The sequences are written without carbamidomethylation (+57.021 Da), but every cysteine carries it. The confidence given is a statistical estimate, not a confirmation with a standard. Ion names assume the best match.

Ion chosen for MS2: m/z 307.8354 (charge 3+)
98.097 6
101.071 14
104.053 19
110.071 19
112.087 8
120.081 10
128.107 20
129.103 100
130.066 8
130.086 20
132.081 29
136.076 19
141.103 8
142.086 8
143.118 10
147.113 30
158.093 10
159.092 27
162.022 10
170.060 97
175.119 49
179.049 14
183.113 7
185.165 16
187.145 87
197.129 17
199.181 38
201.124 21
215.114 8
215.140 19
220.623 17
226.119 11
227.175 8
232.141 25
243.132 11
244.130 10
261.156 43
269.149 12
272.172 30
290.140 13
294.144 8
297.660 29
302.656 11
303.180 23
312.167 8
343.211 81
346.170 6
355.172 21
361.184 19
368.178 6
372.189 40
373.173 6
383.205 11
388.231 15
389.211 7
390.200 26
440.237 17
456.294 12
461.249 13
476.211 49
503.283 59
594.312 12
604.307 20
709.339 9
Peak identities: 110.071 is Imm-H, 112.087 is Imm-R-NH3, 158.093 is y1-NH3+, 175.119 is y1+, 185.165 is a2+, 215.114 is y2-NH3+, 220.623 is y4++, 232.141 is y2+, 269.149 is y5++, 297.660 is y6++, 303.180 is y3+, 346.170 is y7-H2O++, 355.172 is y7++, 440.237 is y4+, 461.249 is precursor++, 594.312 is y6+, 709.339 is y7+
Candidates, best first:
* VIDGPHAGR (99%)
Formula: C39H64N14O12
Theoretical neutral mass: 920.4828 Da
Error: +1.7 ppm
Explained intensity: 20%
Bonds covered: 7 of 8
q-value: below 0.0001
Residues the ladder does not order: V1-I2

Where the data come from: Organism: Bombyx mori. Sample conditions: material: whole animal; time: pupa, day 3 post-pupation; stage: pupa. Proteolysis: trypsin. MS instrument: Orbitrap Exploris 480 | fragmentation: HCD.